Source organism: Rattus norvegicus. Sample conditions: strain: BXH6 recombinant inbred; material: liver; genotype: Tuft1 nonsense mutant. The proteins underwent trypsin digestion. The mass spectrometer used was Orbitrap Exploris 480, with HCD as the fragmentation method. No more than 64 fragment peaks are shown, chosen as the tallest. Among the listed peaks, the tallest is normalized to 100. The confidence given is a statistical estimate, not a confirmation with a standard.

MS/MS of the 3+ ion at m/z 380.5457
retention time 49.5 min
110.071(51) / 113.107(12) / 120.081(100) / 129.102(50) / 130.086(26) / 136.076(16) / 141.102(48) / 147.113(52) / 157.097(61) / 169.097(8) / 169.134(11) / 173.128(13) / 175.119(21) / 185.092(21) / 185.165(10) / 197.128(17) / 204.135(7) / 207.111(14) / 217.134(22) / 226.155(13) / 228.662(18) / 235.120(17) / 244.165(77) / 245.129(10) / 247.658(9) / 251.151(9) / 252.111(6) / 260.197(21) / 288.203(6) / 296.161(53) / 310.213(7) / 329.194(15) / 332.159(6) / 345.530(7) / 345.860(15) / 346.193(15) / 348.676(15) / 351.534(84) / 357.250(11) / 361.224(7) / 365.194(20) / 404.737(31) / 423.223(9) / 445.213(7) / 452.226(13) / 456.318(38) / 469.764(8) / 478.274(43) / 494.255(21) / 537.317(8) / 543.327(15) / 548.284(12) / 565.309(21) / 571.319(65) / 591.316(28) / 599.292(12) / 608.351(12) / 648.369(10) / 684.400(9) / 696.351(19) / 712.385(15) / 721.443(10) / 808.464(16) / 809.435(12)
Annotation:
110.071  immonium H
120.081  immonium F
129.102  y1-H2O
130.086  y1-NH3
147.113  y1
157.097  a2
185.092  b2
217.134  int. PF-CO
226.155  y2-H2O
244.165  y2
245.129  int. PF
247.658  y4++
251.151  int. HI
252.111  int. NH
332.159  b3
351.534  y9+++
357.250  y3
361.224  y6++
365.194  int. LNH
404.737  y7++
452.226  int. SLNH
478.274  y8++
608.351  y5
696.351  int. PFSLNH
808.464  y7
Proposed sequence: SPFSLNHIPK
Match probability: 99%
PTMs: none | Calculated monoisotopic mass: 1138.6135 Da | Precursor error: +1.6 ppm | Explained intensity: 54% | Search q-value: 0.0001 | Precursor neutral mass: 1138.615 Da | Stretches of unproven order: none